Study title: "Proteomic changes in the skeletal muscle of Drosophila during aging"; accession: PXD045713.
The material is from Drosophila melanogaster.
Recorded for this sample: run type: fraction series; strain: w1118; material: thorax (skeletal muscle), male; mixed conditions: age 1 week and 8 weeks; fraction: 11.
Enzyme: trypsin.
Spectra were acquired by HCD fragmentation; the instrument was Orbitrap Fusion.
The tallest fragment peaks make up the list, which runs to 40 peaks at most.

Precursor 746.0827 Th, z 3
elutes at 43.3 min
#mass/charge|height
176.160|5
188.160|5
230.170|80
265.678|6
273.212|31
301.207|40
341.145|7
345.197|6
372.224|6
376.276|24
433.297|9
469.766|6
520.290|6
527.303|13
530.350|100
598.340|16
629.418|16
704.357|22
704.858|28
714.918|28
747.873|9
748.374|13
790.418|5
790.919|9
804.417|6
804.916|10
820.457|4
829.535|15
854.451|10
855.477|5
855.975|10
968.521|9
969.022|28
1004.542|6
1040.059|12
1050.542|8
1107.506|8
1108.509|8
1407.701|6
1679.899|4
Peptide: [TMT6plex]-APEAPSREPGADSIVPGK[TMT6plex] [0.99]
Modifications: a TMT 6/10/11-plex tag on the N-terminus and a TMT 6/10/11-plex tag on K18
Molecular formula: C92[13C]8H164N24[15N]2O31
Mass error: -0.1 ppm
Bond coverage: 10 of 17
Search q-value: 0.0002
From protein: Charged multivesicular body protein 5 (Vps60, Q9VVI9)
Taxon: Drosophila melanogaster
Residues the ladder does not order: P2-E3, P5-R7, E8-D12
Identified fragments: y(3) = 530.350, intact tag = 230.170, b(1) = 301.207, a(1) = 273.212, b(12)^2 iso1 = 704.858, y(1) = 376.276, b(12)^2 = 704.357, b(4) = 598.340, y(4) = 629.418, y(6) = 829.535, b(3) = 527.303, b(13)^2 iso1 = 748.374, b(14)^2 iso1 = 804.916, y(2) = 433.297, b(13)^2 = 747.873, y(17)^2 = 968.521, b(8)-NH3 = 1050.542, int PGAD = 341.145, y(3)^2 = 265.678, b(7)^2 = 469.766, b(12) = 1407.701, b(14)^2 = 804.417, y(15)^2 = 855.477